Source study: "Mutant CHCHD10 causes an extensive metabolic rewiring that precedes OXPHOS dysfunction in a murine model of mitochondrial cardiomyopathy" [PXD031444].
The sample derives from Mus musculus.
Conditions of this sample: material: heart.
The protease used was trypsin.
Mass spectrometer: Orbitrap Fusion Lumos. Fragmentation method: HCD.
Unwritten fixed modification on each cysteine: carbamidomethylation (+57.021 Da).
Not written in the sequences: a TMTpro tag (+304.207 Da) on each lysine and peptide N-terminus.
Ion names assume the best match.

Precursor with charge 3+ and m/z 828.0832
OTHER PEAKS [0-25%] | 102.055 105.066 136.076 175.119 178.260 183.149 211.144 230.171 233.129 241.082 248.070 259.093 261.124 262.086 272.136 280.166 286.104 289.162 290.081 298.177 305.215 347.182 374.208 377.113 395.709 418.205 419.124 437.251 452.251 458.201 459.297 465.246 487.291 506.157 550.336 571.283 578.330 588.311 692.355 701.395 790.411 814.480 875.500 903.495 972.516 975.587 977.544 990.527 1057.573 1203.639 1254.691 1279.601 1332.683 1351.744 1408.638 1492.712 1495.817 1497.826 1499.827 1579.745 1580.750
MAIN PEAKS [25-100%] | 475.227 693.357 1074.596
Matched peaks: 175.119 (y1+ +R); 289.162 (y2+ +N); 418.205 (y3+ +E); 475.227 (y4+ +G); 588.311 (y5+ +I); 701.395 (y6+ +L); 814.480 (y7+ +L); 977.544 (y8+ +Y); 1074.596 (y9+ +P); 1203.639 (y10+ +E); 1332.683 (y11+ +E); 1492.712 (y12+ +C); 1579.745 (y13+ +S); 465.246 (b1+ +C); 578.330 (b2+ +I); 693.357 (b3+ +D); 790.411 (b4+ +P); 903.495 (b5+ +I); 990.527 (b6+ +S); 1279.601 (b8+ +CE); 1408.638 (b9+ +E); 272.136 (y2-NH3+); 458.201 (y4-NH3+); 571.283 (y5-NH3+); 1057.573 (y9-NH3+); 972.516 (b6-H2O+); 437.251 (a1+); 550.336 (a2+); 875.500 (a5+); 183.149 (int PI-CO); 211.144 (int PI); 233.129 (int PY-CO); 241.082 (int EE-H2O); 248.070 (int SC); 259.093 (int EE); 261.124 (int PY); 262.086 (int CE-CO); 280.166 (int PIS-H2O); 290.081 (int CE); 298.177 (int PIS); 374.208 (int PYL); 377.113 (int SCE); 419.124 (int CEE); 487.291 (int PYLL); 506.157 (int SCEE); 102.055 (immonium E); 136.076 (immonium Y); 305.215 (tag ion); 1580.750 (y13+ isotope)
Peptide candidates:
* CIDPISCEEPYLLIGENR [0.99]
Molecular formula: C101[13C]7H173N25[15N]2O35S2 | Theoretical neutral mass: 2481.2204 Da | Precursor error: +3.0 ppm | Matched intensity: 85% | Bond coverage: 17 of 17 | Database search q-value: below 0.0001 | Protein match: Fibulin-5 (Fbln5, Q9WVH9) | Position in protein: 314-331 | Taxon: Mus musculus | Residues whose order the peaks leave open: none